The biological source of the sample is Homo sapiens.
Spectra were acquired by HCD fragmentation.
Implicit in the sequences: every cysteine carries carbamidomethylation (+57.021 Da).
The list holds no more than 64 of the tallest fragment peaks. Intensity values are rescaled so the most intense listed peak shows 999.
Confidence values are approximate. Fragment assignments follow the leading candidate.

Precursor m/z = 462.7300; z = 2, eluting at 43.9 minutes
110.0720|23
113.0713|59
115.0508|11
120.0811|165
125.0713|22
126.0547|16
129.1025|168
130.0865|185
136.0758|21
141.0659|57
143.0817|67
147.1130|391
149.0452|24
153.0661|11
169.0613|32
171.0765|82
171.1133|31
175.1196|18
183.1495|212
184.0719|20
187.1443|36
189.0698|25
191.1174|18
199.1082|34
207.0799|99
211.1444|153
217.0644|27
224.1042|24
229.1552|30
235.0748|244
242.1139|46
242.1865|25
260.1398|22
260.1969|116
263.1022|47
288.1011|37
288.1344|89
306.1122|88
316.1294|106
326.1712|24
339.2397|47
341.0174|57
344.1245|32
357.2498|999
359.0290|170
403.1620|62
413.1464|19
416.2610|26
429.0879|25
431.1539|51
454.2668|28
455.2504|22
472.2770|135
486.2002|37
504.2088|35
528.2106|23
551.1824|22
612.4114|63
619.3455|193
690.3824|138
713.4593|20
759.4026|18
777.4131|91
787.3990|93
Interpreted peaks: y1 (147.1130), y2 (260.1969), y3 (357.2498), y4 (472.2770), y5 (619.3455), y6 (690.3824), y7 (777.4131), b2 (235.0748), b3 (306.1122), y1-H2O (129.1025), y1-NH3 (130.0865), y2-H2O (242.1865), y3-H2O (339.2397), y4-H2O (454.2668), y4-NH3 (455.2504), y7-H2O (759.4026), b2-CH4SO (171.0765), b2-H2O (217.0644), b3-CH4SO (242.1139), b3-H2O (288.1011), b5-CH4SO (504.2088), a2 (207.0799), internal-PL-CO (183.1495), internal-PL (211.1444), internal-FD (263.1022), internal-DPL (326.1712), immonium F (120.0811)
Ranked matches:
#1 M[Oxidation]SAFDPLK - 99%
Modified residues: oxidation on M1 | Elemental formula: C41H65N9O13S | Calculated monoisotopic mass: 923.4423 Da | Mass error: +3.4 ppm | Intensity explained: 72% | From protein: Protein TFG (TFG, Q92734) | Residues: 165-172 | Measured neutral mass: 923.445 Da | Order not shown by the fragments: none